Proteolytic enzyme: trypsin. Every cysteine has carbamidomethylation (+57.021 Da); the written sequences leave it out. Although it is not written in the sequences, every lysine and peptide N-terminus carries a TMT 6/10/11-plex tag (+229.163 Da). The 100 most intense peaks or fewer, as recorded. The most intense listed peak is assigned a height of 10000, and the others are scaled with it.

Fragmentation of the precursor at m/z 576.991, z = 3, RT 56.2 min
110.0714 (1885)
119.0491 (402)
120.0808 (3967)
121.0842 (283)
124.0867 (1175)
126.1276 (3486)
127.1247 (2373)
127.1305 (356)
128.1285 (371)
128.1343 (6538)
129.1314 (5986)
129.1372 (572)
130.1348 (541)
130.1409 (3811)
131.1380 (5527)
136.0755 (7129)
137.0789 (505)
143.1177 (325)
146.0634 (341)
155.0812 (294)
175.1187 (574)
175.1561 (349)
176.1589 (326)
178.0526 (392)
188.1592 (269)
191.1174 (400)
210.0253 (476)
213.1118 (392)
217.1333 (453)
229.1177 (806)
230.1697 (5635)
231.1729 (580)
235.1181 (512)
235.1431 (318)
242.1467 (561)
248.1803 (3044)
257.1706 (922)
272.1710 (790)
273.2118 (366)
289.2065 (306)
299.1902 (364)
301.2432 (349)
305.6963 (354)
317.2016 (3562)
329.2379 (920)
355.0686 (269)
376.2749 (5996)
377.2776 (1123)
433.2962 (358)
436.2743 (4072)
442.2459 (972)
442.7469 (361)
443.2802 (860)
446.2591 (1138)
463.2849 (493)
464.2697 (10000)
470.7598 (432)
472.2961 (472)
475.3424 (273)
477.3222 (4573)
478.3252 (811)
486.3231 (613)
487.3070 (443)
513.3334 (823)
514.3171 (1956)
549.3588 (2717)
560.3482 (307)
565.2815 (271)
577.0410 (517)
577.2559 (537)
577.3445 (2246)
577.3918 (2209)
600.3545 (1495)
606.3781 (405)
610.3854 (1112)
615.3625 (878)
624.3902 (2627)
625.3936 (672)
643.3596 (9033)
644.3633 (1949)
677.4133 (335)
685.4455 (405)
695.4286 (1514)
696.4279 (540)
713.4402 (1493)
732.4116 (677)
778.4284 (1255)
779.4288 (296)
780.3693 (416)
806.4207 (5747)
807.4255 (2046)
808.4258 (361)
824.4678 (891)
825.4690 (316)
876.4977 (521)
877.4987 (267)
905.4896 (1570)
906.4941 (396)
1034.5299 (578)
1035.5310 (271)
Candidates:
- VNAEYVEAFTK | 99%
Modifications: only the fixed ones | Molecular formula: C74[13C]8H127N15[15N]2O23 | Theoretical neutral mass: 1727.9500 Da | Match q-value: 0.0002
Peak annotations: y1+ = 376.2749; y2+ = 477.3222; y3+ = 624.3902; y4+ = 695.4286; y5+ = 824.4678; b1+ = 329.2379; b2+ = 443.2802; b3+ = 514.3171; b4+ = 643.3596; b5+ = 806.4207; b6+ = 905.4896; b7+ = 1034.5299; y3-H2O+ = 606.3781; y4-H2O+ = 677.4133; a1+ = 301.2432; a3+ = 486.3231; a4+ = 615.3625; a5+ = 778.4284; a6+ = 877.4987; int(VE) = 229.1177; imm. F = 120.0808; imm. Y = 136.0755; whole tag = 230.1697; reporter = 126.1276; reporter = 127.1247; reporter = 127.1305; reporter = 128.1285; reporter = 128.1343; reporter = 129.1314; reporter = 129.1372; reporter = 130.1348; reporter = 130.1409; reporter = 131.1380; imm. F M+1 = 121.0842; imm. Y M+1 = 137.0789; whole tag M+1 = 231.1729; y1+ M+1 = 377.2776; y2+ M+1 = 478.3252; y3+ M+1 = 625.3936; b4+ M+1 = 644.3633; y4+ M+1 = 696.4279; a5+ M+1 = 779.4288; b5+ M+1 = 807.4255; b5+ M+2 = 808.4258; y5+ M+1 = 825.4690; b6+ M+1 = 906.4941; b7+ M+1 = 1035.5310